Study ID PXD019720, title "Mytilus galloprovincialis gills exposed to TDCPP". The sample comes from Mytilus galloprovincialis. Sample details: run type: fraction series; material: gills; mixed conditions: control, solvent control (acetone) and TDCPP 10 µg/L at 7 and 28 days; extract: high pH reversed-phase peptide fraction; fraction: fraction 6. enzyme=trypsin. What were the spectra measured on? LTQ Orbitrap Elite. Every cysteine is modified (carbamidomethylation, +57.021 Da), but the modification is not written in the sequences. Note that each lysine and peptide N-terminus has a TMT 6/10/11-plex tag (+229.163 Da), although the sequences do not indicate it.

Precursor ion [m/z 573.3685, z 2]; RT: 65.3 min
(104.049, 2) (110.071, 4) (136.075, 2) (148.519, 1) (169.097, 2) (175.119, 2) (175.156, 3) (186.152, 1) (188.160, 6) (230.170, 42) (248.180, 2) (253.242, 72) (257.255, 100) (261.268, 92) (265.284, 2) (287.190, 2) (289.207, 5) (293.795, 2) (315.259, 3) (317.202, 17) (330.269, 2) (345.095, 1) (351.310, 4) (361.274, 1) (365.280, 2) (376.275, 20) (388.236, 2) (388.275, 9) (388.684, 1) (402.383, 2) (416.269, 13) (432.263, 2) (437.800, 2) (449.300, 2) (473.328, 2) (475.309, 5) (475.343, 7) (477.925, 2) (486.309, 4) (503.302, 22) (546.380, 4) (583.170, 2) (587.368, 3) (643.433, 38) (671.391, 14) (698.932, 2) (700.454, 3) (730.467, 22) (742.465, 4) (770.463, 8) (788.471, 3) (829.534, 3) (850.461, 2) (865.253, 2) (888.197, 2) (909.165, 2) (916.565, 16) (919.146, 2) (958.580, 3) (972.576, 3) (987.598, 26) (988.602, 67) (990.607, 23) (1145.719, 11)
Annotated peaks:
376.275: y1
475.343: y2
546.380: y3
643.433: y4
730.467: y5
829.534: y6
317.202: b1
416.269: b2
503.302: b3
671.391: b5
770.463: b6
289.207: a1
388.275: a2
475.309: a3
742.465: a6
230.170: cleaved tag
Suggested sequence: SVSPAVK
Conf.: confident
Modified residues: only the fixed ones
Elemental formula: C46[13C]8H94N10[15N]2O14
Monoisotopic mass: 1144.7222 Da
Mass error: +0.3 ppm
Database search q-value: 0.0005
From protein: Antigen KI-67 (MGAL_10B066930, A0A8B6CXX8)
Organism: Mytilus galloprovincialis
Observed mass: 1144.722 Da